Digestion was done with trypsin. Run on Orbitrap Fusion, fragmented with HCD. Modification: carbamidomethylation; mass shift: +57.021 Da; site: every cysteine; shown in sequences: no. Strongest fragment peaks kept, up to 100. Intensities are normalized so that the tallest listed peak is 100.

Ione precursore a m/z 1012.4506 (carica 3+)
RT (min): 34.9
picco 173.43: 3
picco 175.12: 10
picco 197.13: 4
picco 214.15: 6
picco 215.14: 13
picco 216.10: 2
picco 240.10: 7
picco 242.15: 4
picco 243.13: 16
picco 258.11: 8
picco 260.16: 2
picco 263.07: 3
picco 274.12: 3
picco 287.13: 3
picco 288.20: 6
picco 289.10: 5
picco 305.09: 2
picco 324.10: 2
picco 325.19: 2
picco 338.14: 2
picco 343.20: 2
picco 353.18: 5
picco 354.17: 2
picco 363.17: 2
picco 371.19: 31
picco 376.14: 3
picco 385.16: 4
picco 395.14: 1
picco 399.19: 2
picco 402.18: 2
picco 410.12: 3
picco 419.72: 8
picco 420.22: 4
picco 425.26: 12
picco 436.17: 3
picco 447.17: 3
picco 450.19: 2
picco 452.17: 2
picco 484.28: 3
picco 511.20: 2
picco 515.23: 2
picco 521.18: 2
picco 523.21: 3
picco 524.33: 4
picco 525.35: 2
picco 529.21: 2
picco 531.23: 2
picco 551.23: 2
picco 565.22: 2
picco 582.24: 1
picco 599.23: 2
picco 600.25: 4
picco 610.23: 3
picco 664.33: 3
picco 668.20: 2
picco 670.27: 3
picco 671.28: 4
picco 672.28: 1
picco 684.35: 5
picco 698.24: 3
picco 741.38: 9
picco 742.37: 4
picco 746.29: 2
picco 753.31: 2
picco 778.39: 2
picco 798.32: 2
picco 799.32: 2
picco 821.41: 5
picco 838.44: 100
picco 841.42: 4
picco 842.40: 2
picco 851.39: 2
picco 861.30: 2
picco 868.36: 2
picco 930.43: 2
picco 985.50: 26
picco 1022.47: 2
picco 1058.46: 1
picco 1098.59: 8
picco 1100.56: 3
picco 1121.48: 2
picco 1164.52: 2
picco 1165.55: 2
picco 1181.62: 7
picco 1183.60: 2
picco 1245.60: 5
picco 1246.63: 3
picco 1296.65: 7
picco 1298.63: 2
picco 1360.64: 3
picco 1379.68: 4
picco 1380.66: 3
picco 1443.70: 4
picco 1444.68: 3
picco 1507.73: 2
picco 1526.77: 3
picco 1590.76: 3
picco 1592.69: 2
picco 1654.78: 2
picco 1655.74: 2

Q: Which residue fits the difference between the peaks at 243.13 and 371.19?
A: Difference 128.06, in line with glutamine (Q) (residue mass 128.06).

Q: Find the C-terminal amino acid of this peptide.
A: It is arginine (R).

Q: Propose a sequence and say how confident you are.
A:
1) IEQLCSGAAYCQFM[Oxidation]DM[Oxidation]LFPGCVHLR: 0.99

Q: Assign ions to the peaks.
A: y1+ +R 175.12 | y2+ +L 288.20 | y3+ +H 425.26 | y4+ +V 524.33 | y5+ +C 684.35 | y6+ +G 741.38 | y7+ +P 838.44 | y7++ 419.72 | y8+ +F 985.50 | y9+ +L 1098.59 | y11+ +DM[Oxidation] 1360.64 | b2+ +IE 243.13 | b3+ +Q 371.19 | b4+ +L 484.28 | b9+ 930.43 | y7-NH3+ 821.41 | y10-CH4SO+ 1181.62 | y11-CH4SO+ 1296.65 | y13-CH4SO+ 1590.76 | b3-H2O+ 353.18 | a2+ 215.14 | internal-QL-CO 214.15 | internal-SGA 216.10 | internal-EQ-H2O 240.10 | internal-QL 242.15 | internal-EQ 258.11 | internal-M[Oxidation]D 263.07 | internal-LC 274.12 | internal-SGAA 287.13 | internal-CQ 289.10 | internal-CSG 305.09 | internal-GAAY 363.17 | internal-AYC 395.14 | internal-CQF 436.17 | internal-YCQF 599.23 | internal-PGCVHL 664.33

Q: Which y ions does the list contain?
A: y1, y2, y3, y4, y5, y6, y7, y8, y9 and y11.

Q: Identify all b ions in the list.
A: b2, b3, b4 and b9.